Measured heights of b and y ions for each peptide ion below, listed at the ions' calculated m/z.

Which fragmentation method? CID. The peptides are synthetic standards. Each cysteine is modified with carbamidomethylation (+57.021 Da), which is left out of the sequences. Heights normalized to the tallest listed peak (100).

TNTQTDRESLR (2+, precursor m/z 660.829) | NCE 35
* m/z=216.098 | abundance=14 | ion=b2
* m/z=288.203 | abundance=9 | ion=y2
* m/z=317.146 | abundance=11 | ion=b3
* m/z=330.693 | abundance=91 | ion=y5^2+
* m/z=375.235 | abundance=79 | ion=y3
* m/z=388.206 | abundance=5 | ion=y6^2+
* m/z=409.194 | abundance=2 | ion=b7^2+
* m/z=438.730 | abundance=7 | ion=y7^2+
* m/z=445.204 | abundance=6 | ion=b4
* m/z=502.760 | abundance=12 | ion=y8^2+
* m/z=504.278 | abundance=100 | ion=y4
* m/z=546.252 | abundance=6 | ion=b5
* m/z=553.283 | abundance=42 | ion=y9^2+
* m/z=573.773 | abundance=2 | ion=b10^2+
* m/z=610.305 | abundance=19 | ion=y10^2+
* m/z=661.279 | abundance=1 | ion=b6
* m/z=775.406 | abundance=5 | ion=y6
* m/z=817.380 | abundance=18 | ion=b7
* m/z=876.453 | abundance=1 | ion=y7
* m/z=946.422 | abundance=64 | ion=b8
* m/z=1004.512 | abundance=1 | ion=y8
* m/z=1033.454 | abundance=18 | ion=b9
* m/z=1105.560 | abundance=1 | ion=y9
* m/z=1146.539 | abundance=54 | ion=b10

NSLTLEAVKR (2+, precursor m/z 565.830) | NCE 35
* m/z=175.119 | abundance=6 | ion=y1
* m/z=202.082 | abundance=9 | ion=b2
* m/z=301.685 | abundance=2 | ion=y5^2+
* m/z=303.214 | abundance=9 | ion=y2
* m/z=315.166 | abundance=23 | ion=b3
* m/z=358.227 | abundance=4 | ion=y6^2+
* m/z=402.282 | abundance=11 | ion=y3
* m/z=408.751 | abundance=11 | ion=y7^2+
* m/z=416.214 | abundance=11 | ion=b4
* m/z=465.293 | abundance=44 | ion=y8^2+
* m/z=473.319 | abundance=27 | ion=y4
* m/z=508.809 | abundance=32 | ion=y9^2+
* m/z=529.298 | abundance=3 | ion=b5
* m/z=602.362 | abundance=47 | ion=y5
* m/z=658.341 | abundance=3 | ion=b6
* m/z=715.446 | abundance=50 | ion=y6
* m/z=729.378 | abundance=3 | ion=b7
* m/z=816.494 | abundance=100 | ion=y7
* m/z=828.446 | abundance=3 | ion=b8
* m/z=929.578 | abundance=19 | ion=y8
* m/z=956.541 | abundance=1 | ion=b9
* m/z=1016.610 | abundance=1 | ion=y9

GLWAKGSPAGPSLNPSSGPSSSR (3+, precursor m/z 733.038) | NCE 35
* m/z=262.151 | abundance=2 | ion=y2
* m/z=267.138 | abundance=1 | ion=y5^2+
* m/z=339.164 | abundance=1 | ion=y7^2+
* m/z=349.183 | abundance=2 | ion=y3
* m/z=357.192 | abundance=3 | ion=b3
* m/z=399.219 | abundance=1 | ion=b8^2+
* m/z=428.229 | abundance=6 | ion=b4
* m/z=431.207 | abundance=39 | ion=y9^2+
* m/z=434.737 | abundance=1 | ion=b9^2+
* m/z=436.215 | abundance=1 | ion=y4
* m/z=463.248 | abundance=1 | ion=b10^2+
* m/z=488.228 | abundance=9 | ion=y10^2+
* m/z=511.775 | abundance=1 | ion=b11^2+
* m/z=533.268 | abundance=13 | ion=y5
* m/z=544.770 | abundance=3 | ion=y11^2+
* m/z=555.291 | abundance=4 | ion=b12^2+
* m/z=556.324 | abundance=5 | ion=b5
* m/z=588.286 | abundance=1 | ion=y12^2+
* m/z=590.289 | abundance=18 | ion=y6
* m/z=611.833 | abundance=16 | ion=b13^2+
* m/z=613.346 | abundance=3 | ion=b6
* m/z=636.813 | abundance=25 | ion=y13^2+
* m/z=665.323 | abundance=13 | ion=y14^2+
* m/z=668.854 | abundance=86 | ion=b14^2+
* m/z=677.321 | abundance=18 | ion=y7
* m/z=700.378 | abundance=28 | ion=b7
* m/z=717.380 | abundance=7 | ion=b15^2+
* m/z=749.368 | abundance=20 | ion=y16^2+
* m/z=760.896 | abundance=7 | ion=b16^2+
* m/z=764.353 | abundance=7 | ion=y8
* m/z=792.884 | abundance=1 | ion=y17^2+
* m/z=797.430 | abundance=2 | ion=b8
* m/z=804.412 | abundance=9 | ion=b17^2+
* m/z=821.395 | abundance=4 | ion=y18^2+
* m/z=832.923 | abundance=8 | ion=b18^2+
* m/z=861.406 | abundance=100 | ion=y9
* m/z=868.468 | abundance=11 | ion=b9
* m/z=881.450 | abundance=1 | ion=b19^2+
* m/z=885.442 | abundance=2 | ion=y19^2+
* m/z=920.961 | abundance=5 | ion=y20^2+
* m/z=924.966 | abundance=2 | ion=b20^2+
* m/z=925.489 | abundance=11 | ion=b10
* m/z=968.482 | abundance=3 | ion=b21^2+
* m/z=975.449 | abundance=34 | ion=y10
* m/z=1011.998 | abundance=1 | ion=b22^2+
* m/z=1014.001 | abundance=4 | ion=y21^2+
* m/z=1022.542 | abundance=1 | ion=b11
* m/z=1070.543 | abundance=1 | ion=y22^2+
* m/z=1088.533 | abundance=2 | ion=y11
* m/z=1109.574 | abundance=3 | ion=b12
* m/z=1175.565 | abundance=1 | ion=y12
* m/z=1222.658 | abundance=8 | ion=b13
* m/z=1272.618 | abundance=1 | ion=y13
* m/z=1329.639 | abundance=1 | ion=y14
* m/z=1336.701 | abundance=11 | ion=b14
* m/z=1520.786 | abundance=1 | ion=b16
* m/z=1664.839 | abundance=1 | ion=b18